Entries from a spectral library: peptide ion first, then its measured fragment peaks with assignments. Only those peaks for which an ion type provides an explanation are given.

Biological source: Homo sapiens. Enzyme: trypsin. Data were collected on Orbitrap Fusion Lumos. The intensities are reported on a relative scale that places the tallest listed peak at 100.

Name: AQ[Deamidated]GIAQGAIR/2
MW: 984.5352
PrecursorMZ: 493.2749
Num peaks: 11
112.0865 9 Imm-R-17
143.1176 22 int(GI-28)
171.1122 12 int(GI)
173.0918 36 a2
175.1186 43 y1
201.0865 42 b2
258.1079 37 b3
416.2608 29 y4
544.3187 27 y5
615.3560 100 y6
785.4611 85 y8
Chance of being right: 0.98